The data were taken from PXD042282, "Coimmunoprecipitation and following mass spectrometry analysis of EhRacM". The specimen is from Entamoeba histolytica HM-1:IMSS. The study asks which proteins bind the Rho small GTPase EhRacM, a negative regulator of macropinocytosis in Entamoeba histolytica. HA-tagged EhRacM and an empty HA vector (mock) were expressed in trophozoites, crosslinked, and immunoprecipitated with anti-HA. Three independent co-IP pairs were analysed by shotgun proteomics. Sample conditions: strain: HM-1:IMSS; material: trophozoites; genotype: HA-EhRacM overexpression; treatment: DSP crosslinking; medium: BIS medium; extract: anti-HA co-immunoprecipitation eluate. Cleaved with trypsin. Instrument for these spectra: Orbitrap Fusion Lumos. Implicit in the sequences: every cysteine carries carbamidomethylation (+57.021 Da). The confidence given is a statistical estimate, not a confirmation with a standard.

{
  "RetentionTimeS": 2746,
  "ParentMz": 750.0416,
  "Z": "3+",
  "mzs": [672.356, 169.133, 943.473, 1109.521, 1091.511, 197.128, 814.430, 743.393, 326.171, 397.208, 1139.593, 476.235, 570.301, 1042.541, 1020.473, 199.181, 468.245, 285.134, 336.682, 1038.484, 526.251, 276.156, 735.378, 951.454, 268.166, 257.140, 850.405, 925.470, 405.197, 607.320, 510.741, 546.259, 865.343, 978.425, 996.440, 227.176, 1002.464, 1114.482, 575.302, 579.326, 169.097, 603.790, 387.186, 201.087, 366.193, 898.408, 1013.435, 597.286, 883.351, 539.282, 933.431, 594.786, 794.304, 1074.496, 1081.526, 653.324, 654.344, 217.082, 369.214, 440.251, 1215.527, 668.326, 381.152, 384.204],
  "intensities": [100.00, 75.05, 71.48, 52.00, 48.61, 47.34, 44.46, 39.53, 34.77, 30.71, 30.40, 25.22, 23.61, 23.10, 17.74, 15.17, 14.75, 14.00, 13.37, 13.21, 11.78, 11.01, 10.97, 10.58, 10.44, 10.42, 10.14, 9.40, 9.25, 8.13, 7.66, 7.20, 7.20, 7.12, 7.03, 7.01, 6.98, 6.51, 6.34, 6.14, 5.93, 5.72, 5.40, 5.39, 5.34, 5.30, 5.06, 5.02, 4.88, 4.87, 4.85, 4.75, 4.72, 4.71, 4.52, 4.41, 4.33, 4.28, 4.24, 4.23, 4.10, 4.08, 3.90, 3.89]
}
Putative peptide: LLDQHQDTSAPVEAAPVAEEK
Confidence: 0.99
Mods: none
Calculated mass: 2247.1019 Da
Matched intensity: 88%
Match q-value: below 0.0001
Protein: Small ribosomal subunit protein eS1 (EHI_065270, C4M609)
Observed mass: 2247.103 Da
Residues the ladder does not order: D3-H5, E20-K21
Peak annotations: 672.356 = y6; 169.133 = PV-28 internal; 943.473 = y9; 1109.521 = b10; 1091.511 = b10-18; 197.128 = PV internal; 814.430 = y8; 743.393 = y7; 326.171 = PVE internal; 397.208 = APVE internal; 1139.593 = y11; 476.235 = y4; 570.301 = y11^2; 1042.541 = y10; 1020.473 = b9-18; 199.181 = a2; 468.245 = PVEAA internal; 336.682 = y6^2; 1038.484 = b9; 526.251 = PVAEE internal; 276.156 = y2; 735.378 = b6; 951.454 = b8; 268.166 = APV internal; 850.405 = b7; 925.470 = y9-18; 405.197 = y3; 607.320 = b5; 510.741 = b9-18^2; 546.259 = b10-18^2; 227.176 = b2; 1002.464 = y19-18^2; 575.302 = y5; 579.326 = a5; 169.097 = AP internal; 603.790 = b11^2; 387.186 = y3-18; 201.087 = EA internal; 594.786 = b11-18^2; 1081.526 = a10; 653.324 = b12^2; 654.344 = y6-18; 217.082 = DT internal; 381.152 = DQH internal
Probable second peptide in the scan: HFVWTTCTTTDGNKECYK, charge 3, m/z 750.00; its peaks: 285.134 = b2; 384.204 = b3; 898.408 = y7; 1013.435 = y8; 1114.482 = y9; 1215.527 = y10